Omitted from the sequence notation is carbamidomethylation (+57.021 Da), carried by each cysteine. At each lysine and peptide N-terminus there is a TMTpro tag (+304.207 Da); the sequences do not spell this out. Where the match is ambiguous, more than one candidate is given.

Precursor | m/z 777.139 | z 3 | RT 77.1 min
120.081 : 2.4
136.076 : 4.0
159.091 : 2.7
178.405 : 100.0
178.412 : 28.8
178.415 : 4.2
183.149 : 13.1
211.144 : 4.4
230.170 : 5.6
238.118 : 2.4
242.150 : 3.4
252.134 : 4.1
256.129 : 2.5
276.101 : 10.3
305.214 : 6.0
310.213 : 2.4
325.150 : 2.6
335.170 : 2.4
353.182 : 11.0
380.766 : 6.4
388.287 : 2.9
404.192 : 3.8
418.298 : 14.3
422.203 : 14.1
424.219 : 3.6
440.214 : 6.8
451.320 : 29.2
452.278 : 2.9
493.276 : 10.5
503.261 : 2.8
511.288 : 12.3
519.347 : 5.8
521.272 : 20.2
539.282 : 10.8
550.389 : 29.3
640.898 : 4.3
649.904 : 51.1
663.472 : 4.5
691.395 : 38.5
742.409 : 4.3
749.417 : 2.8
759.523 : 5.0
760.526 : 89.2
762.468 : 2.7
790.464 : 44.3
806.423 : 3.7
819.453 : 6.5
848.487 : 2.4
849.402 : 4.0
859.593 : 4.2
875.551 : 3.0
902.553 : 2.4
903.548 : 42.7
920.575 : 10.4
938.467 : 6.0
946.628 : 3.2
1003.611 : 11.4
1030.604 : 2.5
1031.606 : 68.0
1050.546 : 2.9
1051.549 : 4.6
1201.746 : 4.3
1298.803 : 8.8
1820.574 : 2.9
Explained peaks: 183.149 -> int PI-CO, 211.144 -> int PI, 238.118 -> int PGT-H2O, 242.150 -> int LQ, 252.134 -> int PPG, 256.129 -> int PGT, 305.214 -> intact tag, 310.213 -> int VPI, 353.182 -> int PPGT, 380.766 -> y4 2+, 418.298 -> b1, 440.214 -> int PPGTS, 451.320 -> y1, 519.347 -> b2, 539.282 -> int PPGTSV, 550.389 -> y2, 640.898 -> y10-H2O 2+, 649.904 -> y10 2+, 663.472 -> y3, 691.395 -> b4, 760.526 -> y4, 762.468 -> a5, 790.464 -> b5, 859.593 -> y5, 875.551 -> a6, 903.548 -> b6, 946.628 -> y6, 1003.611 -> a7, 1031.606 -> b7, 1201.746 -> y9, 1298.803 -> y10
Call: LTGDVLQPPGTSVPIVK, 0.99
Mods: only the fixed ones
Matched intensity: 64%
Cleavages seen: 13 of 16
Protein's organism: Homo sapiens
Order not fixed by the main ion series: G3-D4, P9-T11

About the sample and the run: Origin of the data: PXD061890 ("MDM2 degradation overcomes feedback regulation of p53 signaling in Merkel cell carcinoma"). The material is from Homo sapiens. The study tests whether degrading MDM2 (KTX-049, KT-253) activates p53 more potently than inhibiting it (DS-3032) in Merkel cell carcinoma. In this dataset, virus-positive MCC cell lines MKL-1 and WaGa were treated in triplicate with DMSO, KTX-049 or DS-3032 for 1 or 24 h. Their proteomes were profiled by TMT multiplexing, with each run being one fraction of a cell-line plex. Digested with trypsin. Instrument: Orbitrap Fusion Lumos (fragmentation by HCD).